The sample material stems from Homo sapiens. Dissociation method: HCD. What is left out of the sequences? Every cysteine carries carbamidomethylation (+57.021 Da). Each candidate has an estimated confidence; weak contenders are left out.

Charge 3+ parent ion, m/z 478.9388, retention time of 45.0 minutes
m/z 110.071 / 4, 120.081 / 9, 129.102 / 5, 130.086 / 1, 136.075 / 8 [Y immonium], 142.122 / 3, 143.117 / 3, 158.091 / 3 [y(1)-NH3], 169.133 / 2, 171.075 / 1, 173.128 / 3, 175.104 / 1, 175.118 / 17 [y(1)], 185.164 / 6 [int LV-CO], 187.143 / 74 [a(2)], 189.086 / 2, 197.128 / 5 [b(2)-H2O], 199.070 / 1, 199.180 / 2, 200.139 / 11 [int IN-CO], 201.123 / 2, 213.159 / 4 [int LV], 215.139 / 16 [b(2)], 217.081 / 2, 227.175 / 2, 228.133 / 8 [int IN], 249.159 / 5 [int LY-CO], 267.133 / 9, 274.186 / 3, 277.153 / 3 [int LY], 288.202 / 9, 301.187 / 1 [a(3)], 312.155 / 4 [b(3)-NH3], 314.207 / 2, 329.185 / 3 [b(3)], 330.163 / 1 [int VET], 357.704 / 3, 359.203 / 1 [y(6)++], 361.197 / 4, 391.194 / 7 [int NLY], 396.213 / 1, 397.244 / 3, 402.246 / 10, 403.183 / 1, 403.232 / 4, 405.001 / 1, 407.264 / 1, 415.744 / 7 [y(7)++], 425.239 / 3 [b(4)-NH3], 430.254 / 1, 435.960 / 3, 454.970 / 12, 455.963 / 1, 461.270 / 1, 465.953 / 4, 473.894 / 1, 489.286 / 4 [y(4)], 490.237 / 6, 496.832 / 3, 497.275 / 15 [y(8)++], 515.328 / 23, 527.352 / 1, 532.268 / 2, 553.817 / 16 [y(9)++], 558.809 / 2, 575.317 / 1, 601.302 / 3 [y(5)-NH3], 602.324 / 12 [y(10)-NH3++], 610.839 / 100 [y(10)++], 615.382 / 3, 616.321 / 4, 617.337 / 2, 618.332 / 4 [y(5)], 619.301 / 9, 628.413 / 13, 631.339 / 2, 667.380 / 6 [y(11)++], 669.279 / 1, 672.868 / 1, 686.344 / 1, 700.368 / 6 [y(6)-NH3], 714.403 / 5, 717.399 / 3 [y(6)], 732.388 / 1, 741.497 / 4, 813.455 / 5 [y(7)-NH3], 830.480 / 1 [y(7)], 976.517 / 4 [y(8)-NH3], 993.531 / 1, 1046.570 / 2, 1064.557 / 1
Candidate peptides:
1) TINLYLVETGRR (99%)
Calculated mass: 1433.7991 Da | Error: -3.1 ppm | Explained intensity: 64% | Source protein: ER membrane protein complex subunit 1 (EMC1, Q8N766) | Observed mass: 1433.795 Da